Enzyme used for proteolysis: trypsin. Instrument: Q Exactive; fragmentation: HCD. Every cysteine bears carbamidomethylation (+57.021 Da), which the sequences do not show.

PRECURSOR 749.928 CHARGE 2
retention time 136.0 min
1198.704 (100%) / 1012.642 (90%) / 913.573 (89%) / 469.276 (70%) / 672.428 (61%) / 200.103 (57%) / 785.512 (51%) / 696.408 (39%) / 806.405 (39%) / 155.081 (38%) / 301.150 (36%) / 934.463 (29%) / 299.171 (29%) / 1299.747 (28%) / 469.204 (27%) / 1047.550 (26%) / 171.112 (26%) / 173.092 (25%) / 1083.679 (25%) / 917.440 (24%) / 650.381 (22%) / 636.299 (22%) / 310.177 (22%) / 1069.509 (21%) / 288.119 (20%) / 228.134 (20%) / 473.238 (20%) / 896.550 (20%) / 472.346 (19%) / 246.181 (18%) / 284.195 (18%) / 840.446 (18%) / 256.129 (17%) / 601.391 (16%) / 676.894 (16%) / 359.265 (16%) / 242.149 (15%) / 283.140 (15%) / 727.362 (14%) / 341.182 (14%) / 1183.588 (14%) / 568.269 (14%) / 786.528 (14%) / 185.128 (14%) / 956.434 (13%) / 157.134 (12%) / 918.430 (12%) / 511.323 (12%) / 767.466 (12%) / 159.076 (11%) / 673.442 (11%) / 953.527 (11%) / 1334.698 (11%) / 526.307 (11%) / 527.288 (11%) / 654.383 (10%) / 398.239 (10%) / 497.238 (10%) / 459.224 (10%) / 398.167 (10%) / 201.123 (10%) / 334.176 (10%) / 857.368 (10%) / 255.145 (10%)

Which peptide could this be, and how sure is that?
GAATN[Deamidated]AVQIAELLVK (99%)

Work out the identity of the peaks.
1198.70 is y11; 1012.64 is y9; 913.57 is y8; 672.43 is y6; 200.10 is b3; 785.51 is y7; 155.08 is int AT-H2O; 301.15 is b4; 299.17 is int AVQ; 1299.75 is y12; 469.20 is b6-H2O; 171.11 is int AV; 173.09 is int AT; 1083.68 is y10; 650.38 is y12^2; 288.12 is int ATN[Deamidated]; 228.13 is int VQ; 896.55 is y8-NH3; 472.35 is y4; 246.18 is y2; 601.39 is y5; 676.89 is y13-H2O^2; 359.27 is y3; 242.15 is int QI; 283.14 is b4-H2O; 568.27 is b7-H2O; 185.13 is int IA; 157.13 is int IA-CO; 398.17 is b5-H2O